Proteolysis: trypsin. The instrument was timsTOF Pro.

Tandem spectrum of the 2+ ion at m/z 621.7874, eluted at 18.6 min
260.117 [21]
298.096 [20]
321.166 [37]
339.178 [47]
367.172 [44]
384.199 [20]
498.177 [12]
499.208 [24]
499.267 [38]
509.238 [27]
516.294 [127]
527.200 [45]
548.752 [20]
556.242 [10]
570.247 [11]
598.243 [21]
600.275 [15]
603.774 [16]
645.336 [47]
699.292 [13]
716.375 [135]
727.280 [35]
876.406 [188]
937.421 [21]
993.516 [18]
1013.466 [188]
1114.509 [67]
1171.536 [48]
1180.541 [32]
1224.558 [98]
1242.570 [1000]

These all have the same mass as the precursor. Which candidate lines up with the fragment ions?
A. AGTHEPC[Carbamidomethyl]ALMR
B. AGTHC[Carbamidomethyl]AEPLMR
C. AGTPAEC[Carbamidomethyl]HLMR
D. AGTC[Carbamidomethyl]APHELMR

It's B: AGTHC[Carbamidomethyl]AEPLMR. Matches (b and y ions) = 6 for A, 12 for B, 4 for C and 4 for D.

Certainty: 99%
Ions assigned: 1242.570 is p, 876.406 is y7, 1013.466 is y8, 716.375 is y6, 516.294 is y4, 1114.509 is y9, 1171.536 is y10, 645.336 is y5, 339.178 is a4, 527.200 is b5, 367.172 is b4, 499.267 is y4-NH3, 727.280 is b7, 499.208 is a5, 598.243 is b6, 937.421 is b9, 548.752 is y9-H2O^2+, 298.096 is internal HC[Carbamidomethyl], 498.177 is internal HC[Carbamidomethyl]AE, 570.247 is a6